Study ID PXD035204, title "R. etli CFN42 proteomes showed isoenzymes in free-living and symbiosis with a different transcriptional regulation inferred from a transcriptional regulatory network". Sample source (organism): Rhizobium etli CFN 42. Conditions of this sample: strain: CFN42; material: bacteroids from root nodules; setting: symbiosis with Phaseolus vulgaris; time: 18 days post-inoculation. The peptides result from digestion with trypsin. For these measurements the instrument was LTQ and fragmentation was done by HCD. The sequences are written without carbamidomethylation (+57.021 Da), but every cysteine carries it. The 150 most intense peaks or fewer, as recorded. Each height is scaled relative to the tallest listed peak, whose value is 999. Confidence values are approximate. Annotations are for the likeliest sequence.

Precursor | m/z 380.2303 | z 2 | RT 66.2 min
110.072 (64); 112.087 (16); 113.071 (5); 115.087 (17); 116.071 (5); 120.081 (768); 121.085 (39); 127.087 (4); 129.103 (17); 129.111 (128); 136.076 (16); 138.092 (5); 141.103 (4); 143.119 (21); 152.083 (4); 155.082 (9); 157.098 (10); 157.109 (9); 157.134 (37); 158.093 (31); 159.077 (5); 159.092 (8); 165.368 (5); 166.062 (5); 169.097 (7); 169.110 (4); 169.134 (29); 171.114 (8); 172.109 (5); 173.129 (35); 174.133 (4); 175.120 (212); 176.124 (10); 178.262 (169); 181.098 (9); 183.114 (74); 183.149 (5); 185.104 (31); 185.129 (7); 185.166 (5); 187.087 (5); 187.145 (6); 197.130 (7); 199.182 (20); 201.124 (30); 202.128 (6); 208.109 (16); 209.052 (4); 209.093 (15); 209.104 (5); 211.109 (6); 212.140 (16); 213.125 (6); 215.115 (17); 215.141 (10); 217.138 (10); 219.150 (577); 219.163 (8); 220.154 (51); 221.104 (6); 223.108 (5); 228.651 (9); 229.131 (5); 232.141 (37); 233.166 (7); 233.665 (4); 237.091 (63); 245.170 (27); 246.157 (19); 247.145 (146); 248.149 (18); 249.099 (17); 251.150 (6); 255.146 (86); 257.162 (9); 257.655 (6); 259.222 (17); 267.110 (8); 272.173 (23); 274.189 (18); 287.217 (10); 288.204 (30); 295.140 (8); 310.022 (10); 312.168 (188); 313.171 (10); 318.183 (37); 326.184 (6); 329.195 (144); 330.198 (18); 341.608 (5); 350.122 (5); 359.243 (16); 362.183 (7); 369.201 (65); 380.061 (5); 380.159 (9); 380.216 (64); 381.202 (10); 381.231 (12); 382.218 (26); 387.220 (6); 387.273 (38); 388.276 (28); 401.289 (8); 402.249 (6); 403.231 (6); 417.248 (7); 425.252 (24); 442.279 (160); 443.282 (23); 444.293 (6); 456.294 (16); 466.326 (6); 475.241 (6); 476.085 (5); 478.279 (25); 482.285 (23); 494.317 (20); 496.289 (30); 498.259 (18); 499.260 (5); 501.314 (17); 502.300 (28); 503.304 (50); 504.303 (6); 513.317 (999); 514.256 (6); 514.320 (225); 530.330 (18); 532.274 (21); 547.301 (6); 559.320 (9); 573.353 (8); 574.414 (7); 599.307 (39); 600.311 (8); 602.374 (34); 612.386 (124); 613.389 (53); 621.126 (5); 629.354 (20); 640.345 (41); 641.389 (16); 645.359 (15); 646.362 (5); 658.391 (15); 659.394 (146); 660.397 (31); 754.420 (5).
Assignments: 112.087 (R-NH3 immonium), 120.081 (F immonium), 121.085 (F immonium isotope), 127.087 (int GP-CO), 143.119 (int VA-CO), 155.082 (int GP), 157.109 (y1-H2O), 157.134 (int AI-CO), 158.093 (y1-NH3), 171.114 (int VA), 175.120 (y1), 176.124 (y1 isotope), 185.129 (int AI), 219.150 (a2), 220.154 (a2 isotope), 247.145 (b2), 248.149 (b2 isotope), 255.146 (y2-NH3), 257.162 (y5++), 272.173 (y2), 312.168 (y3-NH3), 313.171 (y3-NH3 isotope), 318.183 (b3), 329.195 (y3), 330.198 (y3 isotope), 425.252 (y4-NH3), 442.279 (y4), 443.282 (y4 isotope), 496.289 (y5-NH3), 513.317 (y5), 514.320 (y5 isotope), 612.386 (y6), 613.389 (y6 isotope)
Likeliest peptide: FVAIGPR
Confidence in the match: firm, 99%
PTMs: none | Monoisotopic mass: 758.4439 Da | Mass error: +2.8 ppm | Intensity explained: 65% | Cleavages seen: 6 of 6 | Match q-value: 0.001 | Protein match: Hypothetical conserved protein (RHE_PE00126, Q2K0B8) | Taxon: Rhizobium etli | Order not shown by the fragments: none